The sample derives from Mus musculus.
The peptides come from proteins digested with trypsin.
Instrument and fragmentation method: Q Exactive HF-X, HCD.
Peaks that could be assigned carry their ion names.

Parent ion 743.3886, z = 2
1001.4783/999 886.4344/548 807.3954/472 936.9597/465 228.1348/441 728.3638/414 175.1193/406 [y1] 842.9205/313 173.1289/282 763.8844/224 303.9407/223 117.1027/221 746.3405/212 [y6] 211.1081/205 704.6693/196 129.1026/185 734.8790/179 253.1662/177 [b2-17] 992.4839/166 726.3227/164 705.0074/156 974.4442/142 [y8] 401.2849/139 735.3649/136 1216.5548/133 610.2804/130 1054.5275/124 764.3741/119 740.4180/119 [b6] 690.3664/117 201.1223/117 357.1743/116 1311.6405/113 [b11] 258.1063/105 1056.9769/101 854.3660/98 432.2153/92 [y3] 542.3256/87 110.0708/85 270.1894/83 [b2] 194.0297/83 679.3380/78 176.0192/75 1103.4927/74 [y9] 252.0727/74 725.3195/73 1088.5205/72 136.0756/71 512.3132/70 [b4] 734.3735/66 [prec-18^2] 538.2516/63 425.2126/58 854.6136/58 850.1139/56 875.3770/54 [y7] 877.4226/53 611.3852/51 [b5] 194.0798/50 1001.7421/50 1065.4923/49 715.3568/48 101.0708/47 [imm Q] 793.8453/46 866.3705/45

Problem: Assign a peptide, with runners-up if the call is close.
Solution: LRLEVEGQEQER
Reliability: 99%
Next best: nothing close

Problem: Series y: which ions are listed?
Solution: y1, y3, y6, y7, y8 and y9.

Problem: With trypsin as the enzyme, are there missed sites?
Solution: Count: 1. Location: after R2.

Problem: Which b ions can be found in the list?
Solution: b2, b4, b5, b6 and b11.